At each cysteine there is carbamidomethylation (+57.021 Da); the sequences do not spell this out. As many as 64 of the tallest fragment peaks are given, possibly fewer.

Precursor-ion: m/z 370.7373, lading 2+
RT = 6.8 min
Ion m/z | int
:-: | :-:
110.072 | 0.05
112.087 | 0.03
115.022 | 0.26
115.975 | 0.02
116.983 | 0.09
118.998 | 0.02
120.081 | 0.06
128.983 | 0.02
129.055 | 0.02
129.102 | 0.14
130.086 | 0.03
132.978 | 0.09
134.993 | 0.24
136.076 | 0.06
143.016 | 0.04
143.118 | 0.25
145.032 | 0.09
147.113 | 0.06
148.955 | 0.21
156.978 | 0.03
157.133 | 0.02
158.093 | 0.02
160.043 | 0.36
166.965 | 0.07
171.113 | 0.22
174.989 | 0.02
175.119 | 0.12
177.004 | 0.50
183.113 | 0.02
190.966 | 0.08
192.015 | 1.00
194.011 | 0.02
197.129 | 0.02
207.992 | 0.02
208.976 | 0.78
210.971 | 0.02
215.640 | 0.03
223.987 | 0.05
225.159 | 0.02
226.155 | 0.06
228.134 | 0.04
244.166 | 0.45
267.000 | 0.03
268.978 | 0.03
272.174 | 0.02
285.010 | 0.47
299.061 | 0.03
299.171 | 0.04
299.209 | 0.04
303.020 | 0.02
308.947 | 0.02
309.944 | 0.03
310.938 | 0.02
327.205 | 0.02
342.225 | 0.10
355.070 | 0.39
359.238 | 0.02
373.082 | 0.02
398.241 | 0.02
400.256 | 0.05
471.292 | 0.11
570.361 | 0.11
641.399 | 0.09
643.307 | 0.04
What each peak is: y1 +K at 147.113, y2 +P at 244.166, y4 +GV at 400.256, y5 +A at 471.292, y6 +V at 570.361, y7 +A at 641.399, b2 +VA at 171.113, b5 +VAG at 398.241, y1-H2O at 129.102, y1-NH3 at 130.086, y2-H2O at 226.155, a2 at 143.118
Shortlist:
1) VAVAGVPK, probability 0.99
Mods: none
Elemental formula: C34H61N9O9
Bonds covered: 7 of 7
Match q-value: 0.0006
Protein: ATP-dependent 6-phosphofructokinase (LOC100821809, I1HHF2)
Protein positions: 268-275
Order not shown by the fragments: none

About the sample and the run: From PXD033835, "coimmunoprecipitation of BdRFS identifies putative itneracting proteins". Sample: Brachypodium distachyon. Sample conditions: material: leaf; health: healthy; extract: co-immunoprecipitation eluate, in-gel trypsin digest. The peptides come from proteins digested with trypsin. Acquisition details: instrument Q Exactive HF, fragmentation HCD.